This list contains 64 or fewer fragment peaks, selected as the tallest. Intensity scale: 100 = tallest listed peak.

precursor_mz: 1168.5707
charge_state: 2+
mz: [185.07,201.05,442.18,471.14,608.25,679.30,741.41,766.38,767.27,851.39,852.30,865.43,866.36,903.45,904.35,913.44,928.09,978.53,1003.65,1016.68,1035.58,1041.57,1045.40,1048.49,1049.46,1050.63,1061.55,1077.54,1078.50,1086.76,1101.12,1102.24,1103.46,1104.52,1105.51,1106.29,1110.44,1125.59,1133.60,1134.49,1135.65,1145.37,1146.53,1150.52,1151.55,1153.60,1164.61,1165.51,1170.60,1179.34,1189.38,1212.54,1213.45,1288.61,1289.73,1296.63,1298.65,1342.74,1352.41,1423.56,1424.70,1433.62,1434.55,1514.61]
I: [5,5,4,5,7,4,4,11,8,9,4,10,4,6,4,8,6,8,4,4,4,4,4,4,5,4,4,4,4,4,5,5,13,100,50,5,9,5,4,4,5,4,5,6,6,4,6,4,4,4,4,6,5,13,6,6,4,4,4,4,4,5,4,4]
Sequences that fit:
1. EAIQC(cam)VDNNQSVLVSAHTSAGK(+8), almost certain
Mods: carbamidomethylation on C5 and a heavy SILAC label on K22
Elemental formula: C89[13C]6H158N28[15N]2O36S
Mass error: -2.1 ppm
Cleavages seen: 11 of 21
Protein: Exosome RNA helicase MTR4 (MTREX, P42285)
Position in protein: 146-167
Organism: Homo sapiens
Stretches of unproven order: I3-Q4, C5-Q10, T18-K22
Explained peaks: {"b2": 201.05, "b4": 442.18, "y5": 471.14, "y6": 608.25, "y7": 679.30, "y8": 766.38, "y9": 865.43, "y9 isotope": 866.36, "b8-NH3": 913.44, "y10": 978.53, "y11": 1077.54, "y21++": 1104.52, "y12-H2O": 1146.53, "y12": 1164.61, "y12 isotope": 1165.51}

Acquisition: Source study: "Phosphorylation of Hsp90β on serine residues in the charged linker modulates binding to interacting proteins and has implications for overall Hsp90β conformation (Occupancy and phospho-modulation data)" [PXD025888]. Source species: Homo sapiens. Instrument | Orbitrap Fusion. Low-resolution MS/MS; allow 0.5 m/z on fragment masses.